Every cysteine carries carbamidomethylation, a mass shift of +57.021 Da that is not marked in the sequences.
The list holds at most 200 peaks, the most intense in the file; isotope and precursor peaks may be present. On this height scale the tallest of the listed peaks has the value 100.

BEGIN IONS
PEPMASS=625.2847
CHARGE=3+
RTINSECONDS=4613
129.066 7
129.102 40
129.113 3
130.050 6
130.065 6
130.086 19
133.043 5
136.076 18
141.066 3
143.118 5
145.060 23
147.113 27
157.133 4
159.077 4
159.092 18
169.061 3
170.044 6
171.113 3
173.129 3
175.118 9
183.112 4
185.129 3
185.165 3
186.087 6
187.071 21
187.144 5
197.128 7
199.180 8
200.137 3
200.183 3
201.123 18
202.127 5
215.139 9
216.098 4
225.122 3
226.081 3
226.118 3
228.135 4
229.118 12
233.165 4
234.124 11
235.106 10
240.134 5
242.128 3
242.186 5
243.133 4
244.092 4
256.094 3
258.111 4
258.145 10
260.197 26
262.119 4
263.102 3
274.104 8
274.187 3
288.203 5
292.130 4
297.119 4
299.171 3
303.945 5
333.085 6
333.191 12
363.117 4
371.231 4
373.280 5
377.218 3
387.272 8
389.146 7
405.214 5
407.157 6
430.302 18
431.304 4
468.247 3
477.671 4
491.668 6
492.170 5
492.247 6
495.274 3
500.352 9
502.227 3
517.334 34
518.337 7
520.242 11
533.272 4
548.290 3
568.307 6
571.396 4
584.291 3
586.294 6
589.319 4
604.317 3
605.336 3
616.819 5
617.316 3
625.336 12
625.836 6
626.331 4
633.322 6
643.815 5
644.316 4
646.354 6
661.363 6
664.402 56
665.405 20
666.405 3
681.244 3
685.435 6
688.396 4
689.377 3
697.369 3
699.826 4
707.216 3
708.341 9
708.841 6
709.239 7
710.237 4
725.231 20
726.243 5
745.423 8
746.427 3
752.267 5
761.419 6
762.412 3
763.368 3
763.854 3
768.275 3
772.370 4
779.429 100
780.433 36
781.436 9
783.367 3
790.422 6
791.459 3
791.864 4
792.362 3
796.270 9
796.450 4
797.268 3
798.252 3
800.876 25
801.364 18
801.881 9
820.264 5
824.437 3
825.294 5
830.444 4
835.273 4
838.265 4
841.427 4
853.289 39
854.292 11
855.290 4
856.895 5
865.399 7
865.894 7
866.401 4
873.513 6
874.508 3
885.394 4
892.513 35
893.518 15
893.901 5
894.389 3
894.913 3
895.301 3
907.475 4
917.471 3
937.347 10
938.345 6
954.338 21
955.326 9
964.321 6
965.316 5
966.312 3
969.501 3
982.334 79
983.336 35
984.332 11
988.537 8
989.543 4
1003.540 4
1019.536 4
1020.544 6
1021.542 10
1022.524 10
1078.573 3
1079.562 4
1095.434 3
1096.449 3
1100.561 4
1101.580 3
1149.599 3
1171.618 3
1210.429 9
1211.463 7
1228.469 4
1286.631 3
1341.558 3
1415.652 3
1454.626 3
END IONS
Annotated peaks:
| m/z | ion |
|---|---|
| 129.066 | int(AG) |
| 129.102 | y1-H2O |
| 130.086 | y1-NH3 |
| 143.118 | int(GL-CO) |
| 145.060 | b2 |
| 147.113 | y1 |
| 159.077 | int(GE-CO) |
| 169.061 | int(GE-H2O) |
| 171.113 | int(GL) |
| 186.087 | int(GQ) |
| 187.071 | int(GE) |
| 187.144 | y3++ |
| 201.123 | int(LD-CO) |
| 202.127 | int(LD-CO) 13C |
| 215.139 | int(EL-CO) |
| 225.122 | int(EL-H2O) |
| 226.081 | int(GEG-H2O) |
| 229.118 | int(LD) |
| 235.106 | int(FS) |
| 240.134 | int(SGL-H2O) |
| 242.186 | y2-H2O |
| 243.133 | int(EL) |
| 244.092 | int(GEG) |
| 256.094 | b3-H2O |
| 258.145 | int(SGL) |
| 260.197 | y2 |
| 263.102 | int(DF) |
| 274.104 | b3 |
| 292.130 | int(FSG) |
| 371.231 | int(SGLL) |
| 373.280 | y3 |
| 405.214 | int(FSGL) |
| 407.157 | int(DFSG) |
| 430.302 | y4 |
| 431.304 | y4 13C |
| 517.334 | y5 |
| 518.337 | y5 13C |
| 643.815 | y12++ |
| 644.316 | y12++ 13C |
| 664.402 | y6 |
| 665.405 | y6 13C |
| 666.405 | y6 13C2 |
| 699.826 | y13-NH3++ |
| 708.341 | y13++ |
| 708.841 | y13++ 13C |
| 725.231 | b7 |
| 761.419 | y7-H2O |
| 763.854 | y14-NH3++ |
| 768.275 | a8 |
| 772.370 | y14++ |
| 779.429 | y7 |
| 780.433 | y7 13C |
| 781.436 | y7 13C2 |
| 791.864 | y15-H2O++ |
| 792.362 | y15-H2O++ 13C |
| 796.270 | b8 |
| 797.268 | b8 13C |
| 800.876 | y15++ |
| 825.294 | a9 |
| 853.289 | b9 |
| 854.292 | b9 13C |
| 855.290 | b9 13C2 |
| 865.399 | y16++ |
| 865.894 | y16++ 13C |
| 866.401 | y16++ 13C2 |
| 885.394 | y17-NH3++ |
| 892.513 | y8 |
| 893.518 | y8 13C |
| 893.901 | y17++ |
| 954.338 | a10 |
| 964.321 | b10-H2O |
| 982.334 | b10 |
| 983.336 | b10 13C |
| 984.332 | b10 13C2 |
| 1003.540 | y9-H2O |
| 1078.573 | y10 |
| 1286.631 | y12 |
Possible identities:
1) SGEGQEDAGELDFSGLLK, carrying a sodium ion in place of a proton (+21.982 Da) at an undetermined site [0.90]
From protein: Myosin-binding protein C, slow-type (Mybpc1, A0A571BEN1)
Residues: 165-182
Species: Mus musculus

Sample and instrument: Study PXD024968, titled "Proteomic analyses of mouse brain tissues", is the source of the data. The sample analysed here came from Mus musculus. The peptides come from proteins digested with trypsin. Acquisition details: instrument Q Exactive HF, fragmentation HCD.